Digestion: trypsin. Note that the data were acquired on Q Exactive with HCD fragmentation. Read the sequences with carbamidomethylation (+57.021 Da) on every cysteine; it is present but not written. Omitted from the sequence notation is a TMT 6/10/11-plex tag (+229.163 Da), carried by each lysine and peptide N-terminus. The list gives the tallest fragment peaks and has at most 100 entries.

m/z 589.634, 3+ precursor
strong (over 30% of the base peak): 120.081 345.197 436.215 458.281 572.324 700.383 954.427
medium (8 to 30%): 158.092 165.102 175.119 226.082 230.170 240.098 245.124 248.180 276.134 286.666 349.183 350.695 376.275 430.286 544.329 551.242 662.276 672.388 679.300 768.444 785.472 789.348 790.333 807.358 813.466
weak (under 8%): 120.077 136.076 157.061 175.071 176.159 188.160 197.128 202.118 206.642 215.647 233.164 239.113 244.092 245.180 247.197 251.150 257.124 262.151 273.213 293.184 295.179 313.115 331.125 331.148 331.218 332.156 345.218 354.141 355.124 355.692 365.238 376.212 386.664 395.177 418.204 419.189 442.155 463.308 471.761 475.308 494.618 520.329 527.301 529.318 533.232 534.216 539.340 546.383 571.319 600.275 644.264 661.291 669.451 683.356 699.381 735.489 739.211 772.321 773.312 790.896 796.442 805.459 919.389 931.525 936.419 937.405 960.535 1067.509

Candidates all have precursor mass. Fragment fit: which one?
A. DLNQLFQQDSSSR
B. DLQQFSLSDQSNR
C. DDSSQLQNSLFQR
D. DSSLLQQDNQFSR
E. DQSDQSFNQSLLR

Candidate A, DLNQLFQQDSSSR. Matches among the b and y ions: 15 for A, 3 for B, 2 for C, 3 for D and 2 for E.

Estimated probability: 99%
Peaks accounted for:
- 700.383: b4
- 572.324: b3
- 436.215: y4
- 120.081: immonium F
- 458.281: b2
- 345.197: b1
- 954.427: y8
- 672.388: a4
- 551.242: y5
- 807.358: y7
- 813.466: b5
- 230.170: cleaved tag
- 679.300: y6
- 790.333: y7-NH3
- 175.119: y1
- 430.286: a2
- 789.348: y7-H2O
- 276.134: internal-FQ
- 349.183: y3
- 544.329: a3
- 662.276: y6-NH3
- 785.472: a5
- 158.092: y1-NH3
- 245.124: y2-NH3
- 262.151: y2
- 418.204: y4-H2O
- 683.356: b4-NH3
- 960.535: b6
- 395.177: y7-H2O^2
- 244.092: internal-QD
- 661.291: y6-H2O
- 1067.509: y9
- 937.405: y8-NH3
- 936.419: y8-H2O
- 533.232: y5-H2O
- 332.156: y3-NH3
- 419.189: y4-NH3
- 534.216: y5-NH3
- 796.442: b5-NH3
- 157.061: internal-SS-H2O
- 175.071: internal-SS
- 331.148: y6-H2O^2
- 257.124: internal-QQ
- 313.115: internal-QDS-H2O
- 331.125: internal-QDS